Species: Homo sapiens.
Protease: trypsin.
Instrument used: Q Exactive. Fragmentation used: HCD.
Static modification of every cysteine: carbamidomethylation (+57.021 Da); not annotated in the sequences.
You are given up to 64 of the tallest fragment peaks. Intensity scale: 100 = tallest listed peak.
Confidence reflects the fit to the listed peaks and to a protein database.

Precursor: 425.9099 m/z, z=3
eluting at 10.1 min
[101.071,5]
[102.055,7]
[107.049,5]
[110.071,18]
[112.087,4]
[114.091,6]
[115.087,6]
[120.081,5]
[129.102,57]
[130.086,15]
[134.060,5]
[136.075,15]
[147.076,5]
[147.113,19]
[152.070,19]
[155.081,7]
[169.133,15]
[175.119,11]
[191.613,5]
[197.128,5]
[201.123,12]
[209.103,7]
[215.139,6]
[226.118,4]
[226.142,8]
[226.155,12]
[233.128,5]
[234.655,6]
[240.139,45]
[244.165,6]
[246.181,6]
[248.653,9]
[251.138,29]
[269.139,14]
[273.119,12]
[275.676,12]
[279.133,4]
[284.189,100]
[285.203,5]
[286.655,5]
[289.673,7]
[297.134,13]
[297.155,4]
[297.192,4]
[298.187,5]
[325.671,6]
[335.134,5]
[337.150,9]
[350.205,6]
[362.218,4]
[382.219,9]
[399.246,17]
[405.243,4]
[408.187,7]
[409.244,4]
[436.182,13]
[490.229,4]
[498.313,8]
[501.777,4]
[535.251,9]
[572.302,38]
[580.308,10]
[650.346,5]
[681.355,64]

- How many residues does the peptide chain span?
  Peptide length = 11 residues.

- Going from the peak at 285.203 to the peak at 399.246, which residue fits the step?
  Gap 114.043: asparagine (N), residue mass 114.043.

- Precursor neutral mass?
  1274.708 Da, the result of (m/z minus 1.00728) times 3.

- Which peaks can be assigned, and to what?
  {"y1": 147.113, "y2": 246.181, "y3": 409.244, "y5": 580.308, "y6": 681.355, "b2": 285.203, "b3": 399.246, "b4^2": 248.653, "b5^2": 298.187, "y1-18": 129.102, "y1-17": 130.086, "b3-17": 382.219, "b3-17^2": 191.613, "b4-17^2": 240.139, "b5-17^2": 289.673, "internal-TGN": 273.119, "internal-GNY": 335.134, "internal-TGNY": 436.182, "R-17 immonium": 112.087, "Y immonium": 136.075}

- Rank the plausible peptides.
    RKNPVTGNYVK [confident, 99%]

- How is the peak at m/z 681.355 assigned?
  The peak at m/z 681.355 is y6: the last 6 residues (TGNYVK), charge 1+.